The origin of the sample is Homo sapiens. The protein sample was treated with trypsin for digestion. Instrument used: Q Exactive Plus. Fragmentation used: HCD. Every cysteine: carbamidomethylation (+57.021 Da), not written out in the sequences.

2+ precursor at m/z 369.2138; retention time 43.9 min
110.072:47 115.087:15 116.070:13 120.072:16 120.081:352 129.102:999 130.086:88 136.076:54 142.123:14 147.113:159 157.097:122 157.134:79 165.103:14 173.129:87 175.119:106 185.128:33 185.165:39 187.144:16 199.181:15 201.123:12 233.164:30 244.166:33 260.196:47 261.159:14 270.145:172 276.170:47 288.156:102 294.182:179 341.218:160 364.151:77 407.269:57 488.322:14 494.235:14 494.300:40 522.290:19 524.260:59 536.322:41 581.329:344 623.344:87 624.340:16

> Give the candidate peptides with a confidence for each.
GVSSLFK
How sure: very high

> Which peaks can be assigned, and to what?
147.113	y1
294.182	y2
407.269	y3
494.300	y4
581.329	y5
157.097	b2
130.086	y1-NH3
276.170	y2-H2O
129.102	a2
173.129	int SL-CO
201.123	int SL
233.164	int LF-CO
261.159	int LF
270.145	int SSL-H2O
288.156	int SSL
120.081	Imm-F